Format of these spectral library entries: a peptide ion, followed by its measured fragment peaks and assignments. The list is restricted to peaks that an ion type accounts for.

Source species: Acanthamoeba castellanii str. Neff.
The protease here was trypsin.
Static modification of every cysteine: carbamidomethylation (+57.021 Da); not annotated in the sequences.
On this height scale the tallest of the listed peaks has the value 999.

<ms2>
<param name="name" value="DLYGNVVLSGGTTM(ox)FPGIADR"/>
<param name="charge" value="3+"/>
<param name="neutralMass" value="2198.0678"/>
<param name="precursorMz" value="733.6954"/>
<data>
<ion Mz="628.3417" y="999" label="y6"/>
<ion Mz="201.1234" y="354" label="a2"/>
<ion Mz="775.4093" y="323" label="y7"/>
<ion Mz="136.0757" y="270" label="Imm-Y"/>
<ion Mz="229.1181" y="188" label="b2"/>
<ion Mz="120.0810" y="140" label="Imm-F"/>
<ion Mz="662.3176" y="138" label="b6"/>
<ion Mz="531.2881" y="119" label="y5"/>
<ion Mz="922.4457" y="119" label="y8"/>
<ion Mz="175.1189" y="113" label="y1"/>
<ion Mz="1307.6027" y="108" label="y13-H2O"/>
<ion Mz="1023.4963" y="99" label="y9"/>
<ion Mz="361.1826" y="93" label="y3"/>
<ion Mz="645.2900" y="86" label="b6-NH3"/>
<ion Mz="858.4476" y="82" label="y8-CH4SO"/>
<ion Mz="1238.5836" y="71" label="y12"/>
<ion Mz="271.1400" y="63" label="int(GNV)"/>
<ion Mz="1261.6201" y="61" label="y13-CH4SO"/>
<ion Mz="1325.6099" y="60" label="y13"/>
<ion Mz="335.1344" y="56" label="int(YGN)"/>
<ion Mz="959.4882" y="53" label="y9-CH4SO"/>
<ion Mz="761.3823" y="53" label="b7"/>
<ion Mz="185.1649" y="48" label="int(VL-CO)"/>
<ion Mz="546.2195" y="46" label="b5-NH3"/>
<ion Mz="434.2032" y="41" label="int(YGNV)"/>
<ion Mz="370.2081" y="34" label="int(GNVV)"/>
<ion Mz="744.3620" y="34" label="b7-NH3"/>
<ion Mz="1181.5522" y="34" label="y11"/>
<ion Mz="213.1598" y="33" label="int(VL)"/>
<ion Mz="563.2446" y="31" label="b5"/>
<ion Mz="290.1458" y="31" label="y2"/>
</data>
</ms2>
Confidence in the match: 0.99

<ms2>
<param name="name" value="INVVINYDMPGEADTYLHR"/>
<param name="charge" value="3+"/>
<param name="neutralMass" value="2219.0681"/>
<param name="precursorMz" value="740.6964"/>
<data>
<ion Mz="1158.5546" y="999" label="y10"/>
<ion Mz="228.1346" y="411" label="b2"/>
<ion Mz="327.2030" y="215" label="b3"/>
<ion Mz="1289.5969" y="169" label="y11"/>
<ion Mz="136.0760" y="153" label="Imm-Y"/>
<ion Mz="689.3734" y="100" label="y5"/>
<ion Mz="175.1190" y="88" label="y1"/>
<ion Mz="875.4397" y="86" label="y7"/>
<ion Mz="278.1139" y="76" label="int(NY)"/>
<ion Mz="1061.5071" y="75" label="y9"/>
<ion Mz="393.1396" y="70" label="int(NYD)"/>
<ion Mz="426.2701" y="68" label="b4"/>
<ion Mz="110.0719" y="55" label="Imm-H"/>
<ion Mz="804.3976" y="55" label="y6"/>
<ion Mz="211.1078" y="46" label="b2-NH3"/>
<ion Mz="506.2269" y="41" label="int(INYD)"/>
</data>
</ms2>
Confidence in the match: 0.99

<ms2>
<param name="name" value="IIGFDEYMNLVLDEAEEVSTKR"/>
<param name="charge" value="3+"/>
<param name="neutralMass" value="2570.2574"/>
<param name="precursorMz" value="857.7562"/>
<data>
<ion Mz="1276.6423" y="999" label="y11"/>
<ion Mz="199.1805" y="959" label="a2"/>
<ion Mz="2345.0806" y="646" label="y20"/>
<ion Mz="1163.5583" y="380" label="y10"/>
<ion Mz="1173.0609" y="358" label="y20^2+"/>
<ion Mz="1375.6929" y="287" label="y12"/>
<ion Mz="120.0812" y="235" label="Imm-F"/>
<ion Mz="227.1760" y="213" label="b2"/>
<ion Mz="175.1191" y="173" label="y1"/>
<ion Mz="1048.5282" y="163" label="y9"/>
<ion Mz="848.4543" y="86" label="y7"/>
<ion Mz="491.2966" y="80" label="y4"/>
<ion Mz="919.4835" y="77" label="y8"/>
<ion Mz="408.1380" y="69" label="int(DEY)"/>
<ion Mz="136.0761" y="65" label="Imm-Y"/>
<ion Mz="284.1975" y="65" label="b3"/>
<ion Mz="867.4257" y="64" label="y15^2+"/>
<ion Mz="1070.9904" y="62" label="y18^2+"/>
<ion Mz="320.1262" y="51" label="int(GFD)"/>
</data>
</ms2>
Confidence in the match: 0.99